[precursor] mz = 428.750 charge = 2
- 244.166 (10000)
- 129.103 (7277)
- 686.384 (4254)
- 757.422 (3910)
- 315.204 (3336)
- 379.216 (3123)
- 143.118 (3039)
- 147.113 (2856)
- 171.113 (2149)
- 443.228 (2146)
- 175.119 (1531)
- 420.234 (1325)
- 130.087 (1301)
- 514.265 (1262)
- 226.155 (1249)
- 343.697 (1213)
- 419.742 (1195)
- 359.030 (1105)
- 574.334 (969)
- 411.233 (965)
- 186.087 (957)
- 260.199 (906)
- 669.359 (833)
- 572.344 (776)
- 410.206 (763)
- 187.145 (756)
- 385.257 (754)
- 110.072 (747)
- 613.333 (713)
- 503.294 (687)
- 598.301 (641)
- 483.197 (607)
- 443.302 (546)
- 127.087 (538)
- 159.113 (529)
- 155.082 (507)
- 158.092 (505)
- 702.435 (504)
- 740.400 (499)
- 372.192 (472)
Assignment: VANEKAPK, firm
Formula: C37H65N11O12
Monoisotopic mass: 855.4814 Da
Share of listed intensity explained: 80%
Bonds covered: 7 of 7
Neutral mass: 855.485 Da
Cleavage: one end was not made by the enzyme
Order not shown by the fragments: none
Fragment assignments: 129.10 y1-H2O+ | 130.09 y1-NH3+ | 143.12 a2+ | 147.11 y1+ | 158.09 int. AN-CO | 171.11 b2+ | 186.09 int. AN | 226.16 y2-H2O+ | 244.17 y2+ | 315.20 y3+ | 343.70 y6++ | 372.19 int. NEK | 379.22 y7++ | 419.74 p-H2O++ | 420.23 p-NH3++ | 443.23 int. ANEK | 443.30 y4+ | 572.34 y5+ | 613.33 b6+ | 669.36 y6-NH3+ | 686.38 y6+ | 740.40 y7-NH3+ | 757.42 y7+

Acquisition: The study's record names Nitratidesulfovibrio vulgaris str. Hildenborough and Methanococcus maripaludis S2. Sample details: treatment: monoculture; material: whole cells; medium: CCMA medium, anaerobic, 37 °C; time: stationary phase. Proteolysis was carried out with trypsin. Acquisition: HCD on Orbitrap Exploris 480.